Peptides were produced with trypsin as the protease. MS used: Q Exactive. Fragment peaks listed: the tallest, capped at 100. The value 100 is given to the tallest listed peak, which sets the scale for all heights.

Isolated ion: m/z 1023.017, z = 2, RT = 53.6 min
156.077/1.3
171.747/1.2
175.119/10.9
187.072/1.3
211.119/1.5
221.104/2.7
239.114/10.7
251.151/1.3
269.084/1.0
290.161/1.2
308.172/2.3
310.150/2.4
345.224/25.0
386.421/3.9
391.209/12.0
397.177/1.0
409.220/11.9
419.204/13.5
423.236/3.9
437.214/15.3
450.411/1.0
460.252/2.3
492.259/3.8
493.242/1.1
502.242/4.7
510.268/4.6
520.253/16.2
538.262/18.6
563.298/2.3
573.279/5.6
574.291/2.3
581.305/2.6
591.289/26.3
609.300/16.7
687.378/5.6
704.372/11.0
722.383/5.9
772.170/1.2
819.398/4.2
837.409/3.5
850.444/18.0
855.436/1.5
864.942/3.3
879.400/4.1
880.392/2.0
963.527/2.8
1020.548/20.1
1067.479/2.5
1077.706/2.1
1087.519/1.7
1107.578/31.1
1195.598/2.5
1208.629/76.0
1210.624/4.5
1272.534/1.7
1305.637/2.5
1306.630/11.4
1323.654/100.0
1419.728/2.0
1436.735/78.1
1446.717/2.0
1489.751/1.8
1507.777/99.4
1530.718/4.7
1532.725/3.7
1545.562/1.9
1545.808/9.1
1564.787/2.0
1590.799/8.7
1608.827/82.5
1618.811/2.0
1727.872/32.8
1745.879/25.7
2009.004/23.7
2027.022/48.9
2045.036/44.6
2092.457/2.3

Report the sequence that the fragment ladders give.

Converting the precursor at m/z 1023.017 (2+) to neutral mass gives 2044.019 Da.

y ions: C-terminus first, starting mass water plus a proton (19.018):
y1 175.119: +156.101 = R
y3 345.224: +170.105 = a gap that may be A + V, or G + L/I (this step gives no order)
y4 460.252: +115.028 = D
y5 574.291: +114.039 = N
y6 687.378: +113.087 = L/I
y7 850.444: +163.066 = Y
y8 963.527: +113.083 = L/I
y9 1020.548: +57.021 = G
y10 1107.578: +87.030 = S
y11 1208.629: +101.051 = T
y12 1323.654: +115.025 = D
y13 1436.735: +113.081 = L/I
y14 1507.777: +71.042 = A
y15 1608.827: +101.050 = T
y16 1745.879: +137.052 = H
Interval from the last y ion to the full peptide (MH+): 299.15 = a gap that may be L/I + W (this step gives no order)

b ions read from the N-terminal end; the starting point is a proton (1.007):
b ion 187.072: +186.065 = a gap that may be W, or A + D, or E + G (this step gives no order)
b ion 437.214: +250.142 = a gap that may be H + L/I (this step gives no order)
b ion 538.262: +101.048 = T
b ion 609.300: +71.038 = A
b ion 722.383: +113.083 = L/I
b ion 837.409: +115.026 = D
b ion 1195.598: +358.189 = unidentified residues

Given the precursor mass, the b ion at 187.072 and the y ion at 1745.879 break bonds that are 113.08 apart: L/I

These singly charged ions give only part of the sequence: (186.065 Da)LHTALDTSGLYLND(170.105 Da)R. Mass does not tell L from I, so L stands for either.

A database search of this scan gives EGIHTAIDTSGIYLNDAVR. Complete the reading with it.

186.065: EG, 186.064 by calculation
170.105: AV, 170.106 by calculation
The whole peptide comes to 2044.023 Da, against 2044.019 measured.

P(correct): 99%
Fragment assignments: {"y1": 175.12, "y3": 345.22, "y4": 460.25, "y5": 574.29, "y6": 687.38, "y7": 850.44, "y8": 963.53, "y9": 1020.55, "y10": 1107.58, "y11": 1208.63, "y12": 1323.65, "y13": 1436.74, "y14": 1507.78, "y15": 1608.83, "y16": 1745.88, "b2": 187.07, "b4": 437.21, "b5": 538.26, "b6": 609.30, "b7": 722.38, "b8": 837.41, "b12": 1195.60, "y12-H2O": 1305.64, "y12-NH3": 1306.63, "y15-H2O": 1590.80, "y16-H2O": 1727.87, "b4-H2O": 419.20, "b5-H2O": 520.25, "b6-H2O": 591.29, "b7-H2O": 704.37, "b8-H2O": 819.40, "a4": 409.22, "a5": 510.27, "a6": 581.31, "parent": 2045.04, "int(HT-CO)": 211.12, "int(HT-H2O)": 221.10, "int(HT)": 239.11, "int(IH)": 251.15, "int(GIH)": 308.17, "int(HTA)": 310.15, "int(IHTA)": 423.24}